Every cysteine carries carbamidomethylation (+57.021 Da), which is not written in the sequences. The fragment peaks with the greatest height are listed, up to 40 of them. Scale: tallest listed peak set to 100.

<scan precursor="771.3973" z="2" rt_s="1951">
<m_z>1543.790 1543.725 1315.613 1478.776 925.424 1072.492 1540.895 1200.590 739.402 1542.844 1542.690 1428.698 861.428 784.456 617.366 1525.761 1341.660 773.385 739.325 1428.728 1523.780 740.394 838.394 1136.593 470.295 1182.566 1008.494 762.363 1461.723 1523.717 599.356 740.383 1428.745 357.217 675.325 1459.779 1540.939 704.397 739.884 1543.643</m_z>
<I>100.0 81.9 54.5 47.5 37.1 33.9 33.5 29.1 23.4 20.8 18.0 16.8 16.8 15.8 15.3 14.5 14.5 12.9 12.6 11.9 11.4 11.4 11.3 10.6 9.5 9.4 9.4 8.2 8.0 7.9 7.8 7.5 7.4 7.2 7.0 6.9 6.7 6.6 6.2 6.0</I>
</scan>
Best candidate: ILDKFSVM(ox)SQAMR
ID confidence: 55%
Also possible: ILDKFSVMSQAM(ox)R (confidence 40%)
Localization is not certain.
Ion assignments for the first candidate:
y6 739.325
y7 +V 838.394
y8 +S 925.424
y9 +F 1072.492
y10 +K 1200.590
y11 +D 1315.613
y12 +L 1428.698
b4 470.295
b5 +F 617.366
b6 +S 704.397
y6-CH4SO 675.325
y8-CH4SO 861.428
y9-CH4SO 1008.494
y10-CH4SO 1136.593
y10-H2O 1182.566
b5-H2O 599.356

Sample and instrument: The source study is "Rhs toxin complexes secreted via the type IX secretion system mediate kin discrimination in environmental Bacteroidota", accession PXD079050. Sample: Chryseobacterium nematophagum. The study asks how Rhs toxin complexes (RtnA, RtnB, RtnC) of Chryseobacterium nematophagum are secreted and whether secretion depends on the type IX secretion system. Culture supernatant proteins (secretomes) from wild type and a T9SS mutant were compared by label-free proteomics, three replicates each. Experimental condition: material: culture supernatant (secreted proteins); time: overnight culture; extract: TCA precipitation. The proteins were cleaved with trypsin. MS/MS acquired on timsTOF HT.